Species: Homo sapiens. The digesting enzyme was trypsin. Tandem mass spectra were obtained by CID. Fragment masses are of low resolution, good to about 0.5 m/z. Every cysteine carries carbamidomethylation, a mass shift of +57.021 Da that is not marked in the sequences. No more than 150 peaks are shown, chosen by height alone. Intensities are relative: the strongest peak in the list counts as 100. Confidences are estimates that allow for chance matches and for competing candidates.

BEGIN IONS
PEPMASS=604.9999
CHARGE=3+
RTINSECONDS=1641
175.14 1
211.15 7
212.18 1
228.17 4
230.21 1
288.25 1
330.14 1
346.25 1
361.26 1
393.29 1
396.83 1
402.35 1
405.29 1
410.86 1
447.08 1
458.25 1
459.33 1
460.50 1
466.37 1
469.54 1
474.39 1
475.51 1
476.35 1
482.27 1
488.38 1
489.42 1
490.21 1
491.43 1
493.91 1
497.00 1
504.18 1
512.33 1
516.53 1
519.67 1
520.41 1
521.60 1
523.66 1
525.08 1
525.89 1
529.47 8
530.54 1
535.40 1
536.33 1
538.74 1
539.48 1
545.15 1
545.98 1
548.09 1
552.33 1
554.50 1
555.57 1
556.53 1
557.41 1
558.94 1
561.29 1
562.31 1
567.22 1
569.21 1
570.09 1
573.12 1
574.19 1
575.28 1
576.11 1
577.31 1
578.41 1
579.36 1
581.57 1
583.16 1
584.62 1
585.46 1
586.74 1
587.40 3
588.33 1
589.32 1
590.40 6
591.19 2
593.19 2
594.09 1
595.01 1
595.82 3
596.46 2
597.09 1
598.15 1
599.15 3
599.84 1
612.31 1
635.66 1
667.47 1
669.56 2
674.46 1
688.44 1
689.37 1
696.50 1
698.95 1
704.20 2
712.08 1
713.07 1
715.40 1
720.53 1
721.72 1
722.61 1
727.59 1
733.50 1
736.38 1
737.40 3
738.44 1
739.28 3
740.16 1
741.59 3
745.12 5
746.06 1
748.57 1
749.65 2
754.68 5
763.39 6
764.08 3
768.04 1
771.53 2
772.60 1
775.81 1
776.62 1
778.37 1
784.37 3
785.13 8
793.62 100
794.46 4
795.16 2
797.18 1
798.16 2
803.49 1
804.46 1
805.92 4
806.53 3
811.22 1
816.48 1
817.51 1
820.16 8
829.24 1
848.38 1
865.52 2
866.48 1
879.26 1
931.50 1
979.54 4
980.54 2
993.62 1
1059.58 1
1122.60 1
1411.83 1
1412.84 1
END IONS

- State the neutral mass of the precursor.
  The value is 1811.978 Da, the product of (m/z − 1.00728) and 3.

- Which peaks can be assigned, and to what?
  590.40: y5, 737.40: y6 +F, 745.12: y12++, 793.62: y13++ +P, 529.47: y13+++, 228.17: b2 +AR, 763.39: b13++, 820.16: b14++ +I, 784.37: y13-H2O++, 211.15: b2-NH3, 599.15: prec-H2O+++, 738.44: y6 M+1

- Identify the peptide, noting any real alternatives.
  ARPPLREQQFNSTIR
Certainty: 99%

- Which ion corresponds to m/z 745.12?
  The peak at m/z 745.12 belongs to y12++, i.e. the last 12 residues (PLREQQFNSTIR), charge 2+.

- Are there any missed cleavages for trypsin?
  Yes; the enzyme missed 1, after R6.

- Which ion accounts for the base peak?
  The ion y13++ gives the peak at m/z 793.62; it corresponds to the last 13 residues (PPLREQQFNSTIR), charge 2+.

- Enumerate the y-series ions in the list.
  y5, y6, y12 and y13.